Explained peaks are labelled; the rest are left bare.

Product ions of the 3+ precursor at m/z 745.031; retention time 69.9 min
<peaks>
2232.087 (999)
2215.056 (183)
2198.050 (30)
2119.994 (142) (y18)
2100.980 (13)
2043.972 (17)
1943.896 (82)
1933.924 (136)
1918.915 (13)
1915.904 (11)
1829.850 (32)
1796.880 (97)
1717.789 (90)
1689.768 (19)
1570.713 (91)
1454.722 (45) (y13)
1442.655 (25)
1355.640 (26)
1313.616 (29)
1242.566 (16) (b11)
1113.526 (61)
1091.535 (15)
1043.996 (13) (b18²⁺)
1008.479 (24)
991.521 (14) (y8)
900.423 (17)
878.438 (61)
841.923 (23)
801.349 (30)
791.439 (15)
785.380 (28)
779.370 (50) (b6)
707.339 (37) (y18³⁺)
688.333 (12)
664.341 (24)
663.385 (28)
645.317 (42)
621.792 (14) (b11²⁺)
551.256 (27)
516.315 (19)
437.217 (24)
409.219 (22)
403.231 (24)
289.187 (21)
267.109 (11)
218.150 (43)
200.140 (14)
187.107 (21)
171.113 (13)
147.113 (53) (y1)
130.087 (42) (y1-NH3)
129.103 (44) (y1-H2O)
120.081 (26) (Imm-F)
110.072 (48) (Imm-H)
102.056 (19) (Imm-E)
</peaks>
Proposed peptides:
1. IHNEERAFGSTLSYHIAC(+57.02)K | tentative

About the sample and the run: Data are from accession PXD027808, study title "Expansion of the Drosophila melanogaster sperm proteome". Organism(s): Drosophila melanogaster. The digestion used trypsin. Spectrometer: Q Exactive.